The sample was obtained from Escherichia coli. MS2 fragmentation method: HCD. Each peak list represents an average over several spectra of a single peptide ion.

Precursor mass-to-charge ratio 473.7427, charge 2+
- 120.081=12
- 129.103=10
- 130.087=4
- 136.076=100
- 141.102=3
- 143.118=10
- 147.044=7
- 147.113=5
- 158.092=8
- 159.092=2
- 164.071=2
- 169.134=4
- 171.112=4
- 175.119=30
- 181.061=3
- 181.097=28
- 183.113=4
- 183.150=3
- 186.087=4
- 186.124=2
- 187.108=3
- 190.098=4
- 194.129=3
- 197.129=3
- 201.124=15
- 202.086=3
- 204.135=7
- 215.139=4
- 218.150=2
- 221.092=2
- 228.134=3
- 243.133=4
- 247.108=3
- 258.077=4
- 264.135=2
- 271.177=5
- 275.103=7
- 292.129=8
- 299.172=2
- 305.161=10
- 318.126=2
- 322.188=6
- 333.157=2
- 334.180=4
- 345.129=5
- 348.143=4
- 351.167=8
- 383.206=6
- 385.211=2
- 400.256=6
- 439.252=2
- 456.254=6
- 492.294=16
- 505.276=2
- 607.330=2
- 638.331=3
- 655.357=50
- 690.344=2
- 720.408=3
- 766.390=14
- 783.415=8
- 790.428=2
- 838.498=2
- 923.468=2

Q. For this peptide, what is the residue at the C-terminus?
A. R, that is, arginine.

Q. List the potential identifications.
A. YQYGLFR [0.99]

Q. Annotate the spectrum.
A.
175.119,y1
322.188,y2
492.294,y4
655.357,y5
783.415,y6
292.129,b2
158.092,y1-NH3
305.161,y2-NH3
638.331,y5-NH3
766.390,y6-NH3
275.103,b2-NH3
264.135,a2
143.118,int(GL-CO)
171.112,int(GL)
221.092,int(YG)
334.180,int(YGL)
120.081,immonium F
136.076,immonium Y
159.092,y1-NH3 isotope

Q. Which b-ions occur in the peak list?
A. b2.

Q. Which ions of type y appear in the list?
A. y1, y2, y4, y5 and y6.